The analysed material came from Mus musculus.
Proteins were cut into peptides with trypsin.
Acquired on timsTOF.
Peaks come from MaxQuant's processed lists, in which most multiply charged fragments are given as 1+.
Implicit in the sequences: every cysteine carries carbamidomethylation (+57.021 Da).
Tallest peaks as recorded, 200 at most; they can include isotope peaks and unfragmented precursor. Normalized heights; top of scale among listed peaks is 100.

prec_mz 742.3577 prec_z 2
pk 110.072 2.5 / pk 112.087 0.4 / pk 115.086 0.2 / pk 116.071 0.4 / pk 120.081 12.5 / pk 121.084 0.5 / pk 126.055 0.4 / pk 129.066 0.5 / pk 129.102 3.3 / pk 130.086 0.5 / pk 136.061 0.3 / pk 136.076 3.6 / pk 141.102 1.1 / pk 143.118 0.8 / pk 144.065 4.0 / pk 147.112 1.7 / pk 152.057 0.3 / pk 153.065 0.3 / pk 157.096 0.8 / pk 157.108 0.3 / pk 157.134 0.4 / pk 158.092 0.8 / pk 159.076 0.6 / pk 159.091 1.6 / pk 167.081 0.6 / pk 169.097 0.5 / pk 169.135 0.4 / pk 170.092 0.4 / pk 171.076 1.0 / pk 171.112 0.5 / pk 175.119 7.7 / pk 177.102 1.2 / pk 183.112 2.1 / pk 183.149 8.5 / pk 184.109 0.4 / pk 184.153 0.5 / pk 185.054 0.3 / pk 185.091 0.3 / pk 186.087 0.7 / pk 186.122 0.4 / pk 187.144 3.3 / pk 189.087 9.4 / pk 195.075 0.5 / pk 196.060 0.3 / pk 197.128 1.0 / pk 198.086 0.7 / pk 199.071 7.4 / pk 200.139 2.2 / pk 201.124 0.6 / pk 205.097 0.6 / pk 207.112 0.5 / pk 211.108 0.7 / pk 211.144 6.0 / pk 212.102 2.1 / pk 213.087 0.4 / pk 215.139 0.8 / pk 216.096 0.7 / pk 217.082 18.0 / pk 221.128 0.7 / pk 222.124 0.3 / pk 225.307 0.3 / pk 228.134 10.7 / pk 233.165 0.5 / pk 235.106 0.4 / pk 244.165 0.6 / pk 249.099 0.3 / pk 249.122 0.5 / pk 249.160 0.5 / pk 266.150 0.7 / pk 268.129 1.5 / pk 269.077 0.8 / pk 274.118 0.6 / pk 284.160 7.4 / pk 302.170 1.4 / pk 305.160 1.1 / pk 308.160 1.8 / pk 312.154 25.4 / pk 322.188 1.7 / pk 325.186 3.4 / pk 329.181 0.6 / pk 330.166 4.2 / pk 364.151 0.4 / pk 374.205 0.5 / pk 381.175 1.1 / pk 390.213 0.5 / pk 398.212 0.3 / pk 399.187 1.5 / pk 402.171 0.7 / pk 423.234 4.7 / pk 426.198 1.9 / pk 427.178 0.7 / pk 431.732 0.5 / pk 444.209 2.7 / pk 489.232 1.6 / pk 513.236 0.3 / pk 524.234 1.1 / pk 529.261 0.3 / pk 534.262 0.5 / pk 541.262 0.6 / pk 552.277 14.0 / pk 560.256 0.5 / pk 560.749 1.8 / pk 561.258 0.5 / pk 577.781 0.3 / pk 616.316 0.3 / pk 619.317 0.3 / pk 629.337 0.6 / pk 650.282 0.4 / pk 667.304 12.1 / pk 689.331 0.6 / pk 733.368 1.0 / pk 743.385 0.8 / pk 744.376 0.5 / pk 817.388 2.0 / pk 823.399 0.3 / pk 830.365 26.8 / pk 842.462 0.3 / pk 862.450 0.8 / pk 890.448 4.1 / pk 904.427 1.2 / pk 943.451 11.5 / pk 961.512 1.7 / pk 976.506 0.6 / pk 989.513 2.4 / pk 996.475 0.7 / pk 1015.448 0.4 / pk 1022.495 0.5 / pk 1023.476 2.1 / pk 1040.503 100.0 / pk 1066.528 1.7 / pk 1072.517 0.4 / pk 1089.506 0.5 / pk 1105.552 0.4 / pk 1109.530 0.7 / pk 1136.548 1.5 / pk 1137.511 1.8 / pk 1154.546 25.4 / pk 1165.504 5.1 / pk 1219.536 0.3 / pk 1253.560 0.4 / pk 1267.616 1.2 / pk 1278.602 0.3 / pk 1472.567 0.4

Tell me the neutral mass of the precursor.
From (m/z − 1.00728) × 2 we get 1482.701 Da.

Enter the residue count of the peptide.
12 residues in total.

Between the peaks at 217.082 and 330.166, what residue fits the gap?
The gap comes to 113.084. The residue that fits is leucine or isoleucine (L/I), residue mass 113.084.

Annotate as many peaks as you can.
mz,ion
175.12,y1
322.19,y2
423.23,y3
552.28,y4
667.30,y5
830.37,y6
943.45,y7
1040.50,y8
1154.55,y9
577.78,y9^2
217.08,b2
330.17,b3
444.21,b4
541.26,b5
157.11,y1-H2O
158.09,y1-NH3
305.16,y2-NH3
534.26,y4-H2O
650.28,y5-NH3
1022.50,y8-H2O
1023.48,y8-NH3
1137.51,y9-NH3
199.07,b2-H2O
312.15,b3-H2O
426.20,b4-H2O
427.18,b4-NH3
524.23,b5-NH3
189.09,a2
302.17,a3
183.15,int PL-CO
184.11,int NP-CO
187.14,int TI-CO
197.13,int TI-H2O
200.14,int IN-CO
211.14,int PL
212.10,int NP
215.14,int TI
221.13,int TF-CO
228.13,int IN
249.12,int TF
325.19,int INP
329.18,int TIN
374.21,int PLY
489.23,int PLYD
112.09,imm. R-NH3
120.08,imm. F
136.08,imm. Y
121.08,imm. F M+1
184.15,int PL-CO M+1

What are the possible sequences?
{"DTINPLYDETFR": 0.99}

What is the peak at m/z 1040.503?
Peak at m/z 1040.503, assigned y8: the last 8 residues (PLYDETFR), charge 1+.

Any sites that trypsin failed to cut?
It has none.